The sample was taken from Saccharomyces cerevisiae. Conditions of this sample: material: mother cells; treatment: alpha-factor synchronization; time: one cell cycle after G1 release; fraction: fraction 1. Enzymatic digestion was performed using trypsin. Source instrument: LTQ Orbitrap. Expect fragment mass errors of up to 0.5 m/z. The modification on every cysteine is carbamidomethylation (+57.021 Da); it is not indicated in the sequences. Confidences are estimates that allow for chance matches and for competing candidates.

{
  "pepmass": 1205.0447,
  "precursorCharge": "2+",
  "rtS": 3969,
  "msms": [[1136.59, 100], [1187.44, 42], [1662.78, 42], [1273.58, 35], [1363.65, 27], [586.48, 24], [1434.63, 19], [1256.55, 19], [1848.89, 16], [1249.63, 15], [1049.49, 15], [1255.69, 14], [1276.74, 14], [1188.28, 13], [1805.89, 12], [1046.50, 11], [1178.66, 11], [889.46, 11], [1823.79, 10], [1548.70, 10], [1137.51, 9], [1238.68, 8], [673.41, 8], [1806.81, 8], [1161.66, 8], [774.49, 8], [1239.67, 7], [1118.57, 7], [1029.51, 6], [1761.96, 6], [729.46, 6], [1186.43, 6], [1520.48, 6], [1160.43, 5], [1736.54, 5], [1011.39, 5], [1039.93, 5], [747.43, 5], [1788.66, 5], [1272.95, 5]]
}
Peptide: DTNTESVNNANISCDTSPLQTK (prob. 0.99)
Mods: only the fixed ones; Theoretical neutral mass: 2408.0762 Da; Precursor mass error: -0.5 ppm; Backbone bonds with an ion: 14 of 21; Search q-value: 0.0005; Protein's organism: Saccharomyces cerevisiae; Residues whose order the peaks leave open: D1-N3, T4-E5, P18-K22
Annotated peaks:
m/z 586.48: y5
m/z 673.41: y6
m/z 729.46: b7-H2O
m/z 747.43: b7
m/z 774.49: y7
m/z 889.46: y8
m/z 1029.51: b10-NH3
m/z 1039.93: y19^2+
m/z 1046.50: b10
m/z 1049.49: y9
m/z 1118.57: y10-H2O
m/z 1136.59: y10
m/z 1137.51: y10 M+1
m/z 1160.43: b11
m/z 1249.63: y11
m/z 1255.69: b12-H2O
m/z 1256.55: b12-NH3
m/z 1273.58: b12
m/z 1363.65: y12
m/z 1434.63: y13
m/z 1548.70: y14
m/z 1662.78: y15
m/z 1761.96: y16
m/z 1805.89: b17-H2O
m/z 1806.81: b17-H2O M+1
m/z 1823.79: b17
m/z 1848.89: y17